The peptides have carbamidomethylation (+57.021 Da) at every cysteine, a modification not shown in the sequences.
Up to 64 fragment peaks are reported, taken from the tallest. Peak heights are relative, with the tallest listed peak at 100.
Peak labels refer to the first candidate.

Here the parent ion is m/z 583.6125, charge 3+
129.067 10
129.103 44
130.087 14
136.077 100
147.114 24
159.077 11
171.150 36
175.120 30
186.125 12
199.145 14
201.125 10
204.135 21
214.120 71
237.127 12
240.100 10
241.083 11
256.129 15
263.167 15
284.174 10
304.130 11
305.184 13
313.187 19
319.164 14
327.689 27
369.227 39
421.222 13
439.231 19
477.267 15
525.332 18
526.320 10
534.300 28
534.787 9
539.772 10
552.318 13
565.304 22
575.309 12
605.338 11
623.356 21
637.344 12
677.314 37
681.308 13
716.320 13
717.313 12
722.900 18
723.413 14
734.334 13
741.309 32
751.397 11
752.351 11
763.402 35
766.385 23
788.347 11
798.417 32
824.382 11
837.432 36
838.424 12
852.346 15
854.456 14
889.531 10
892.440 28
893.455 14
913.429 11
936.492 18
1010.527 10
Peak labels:
- y(1)-H2O, 129.10
- y(1)-NH3, 130.09
- y(1), 147.11
- b(2), 201.13
- b(4)-H2O, 421.22
- b(4), 439.23
- b(5), 552.32
- b(6), 623.36
- y(7)-CH4SO, 677.31
- y(7), 741.31
- y(8)-NH3, 852.35
Best match: SLHTIAQEQGSM(+15.99)DSTK
Certainty: 0.90
Could also be: none in contention
Modified residues: oxidation on M12
Mass error: +6.3 ppm
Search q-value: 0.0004
Residues whose order the peaks leave open: S1-L2, H3-T4, Q7-Q9, G10-T15

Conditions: The origin of the sample is Arabidopsis thaliana. The sample: strain: Col-0; genotype: wild type; material: seedlings (cotyledons); treatment: lincomycin; time: 6 days after sowing; extract: soluble protein fraction. Digestion enzyme: trypsin. The experiment used Q Exactive as its mass spectrometer.